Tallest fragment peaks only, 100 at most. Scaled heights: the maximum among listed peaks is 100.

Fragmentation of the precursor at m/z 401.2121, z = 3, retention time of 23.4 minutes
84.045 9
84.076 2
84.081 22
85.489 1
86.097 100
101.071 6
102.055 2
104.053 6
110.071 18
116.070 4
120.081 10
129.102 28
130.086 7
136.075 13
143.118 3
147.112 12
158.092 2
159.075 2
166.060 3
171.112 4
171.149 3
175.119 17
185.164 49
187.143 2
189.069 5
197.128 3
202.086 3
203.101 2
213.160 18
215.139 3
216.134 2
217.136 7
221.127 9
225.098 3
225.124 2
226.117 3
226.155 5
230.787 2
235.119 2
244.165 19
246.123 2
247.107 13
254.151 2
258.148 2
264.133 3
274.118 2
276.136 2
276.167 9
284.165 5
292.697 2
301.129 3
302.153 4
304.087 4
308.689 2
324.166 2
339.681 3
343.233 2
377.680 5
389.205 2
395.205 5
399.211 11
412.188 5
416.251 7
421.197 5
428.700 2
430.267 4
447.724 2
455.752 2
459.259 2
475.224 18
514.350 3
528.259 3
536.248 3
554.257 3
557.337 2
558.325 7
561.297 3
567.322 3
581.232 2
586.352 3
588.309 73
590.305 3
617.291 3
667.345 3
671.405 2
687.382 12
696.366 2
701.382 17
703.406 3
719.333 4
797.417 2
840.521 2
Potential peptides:
1. QYLTEHSVPK (prob. 99%)
Mods: none; Chemical formula: C54H84N14O17; Theoretical neutral mass: 1200.6139 Da; Mass error: +0.5 ppm; Intensity explained: 44%; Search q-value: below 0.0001; Order not fixed by the main ion series: Q1-Y2
Matched peaks: 84.045 is imm E-H2O, 84.081 is imm K-NH3, 86.097 is imm L/I, 101.071 is a1, 102.055 is imm E, 110.071 is imm H, 129.102 is y1-H2O, 130.086 is y1-NH3, 136.075 is imm Y, 147.112 is y1, 226.155 is y2-H2O, 244.165 is y2, 264.133 is a2, 274.118 is b2-H2O, 284.165 is y5++, 324.166 is internal HSV, 339.681 is y6-H2O++, 343.233 is y3, 377.680 is b6-H2O++, 395.205 is prec-H2O+++, 399.211 is y7++, 421.197 is b7-H2O++, 430.267 is y4, 455.752 is y8++, 528.259 is b9++, 567.322 is y5, 617.291 is b5-H2O, 696.366 is y6, 797.417 is y7

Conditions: The sample was sourced from Maribacter sp. MAR_2009_72. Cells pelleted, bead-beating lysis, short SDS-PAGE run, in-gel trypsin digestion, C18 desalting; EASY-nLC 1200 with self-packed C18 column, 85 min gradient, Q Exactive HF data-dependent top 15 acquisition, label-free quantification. Recorded for this sample: strain: MAR_2009_72 (DSM 29384); material: cells; medium: HaHa_100V with 0.3 g/L casamino acids; treatment: galactose; dose: 2 g/L; time: harvest at OD600 0.25. Digest: trypsin. MS instrument: Q Exactive HF | fragmentation: HCD.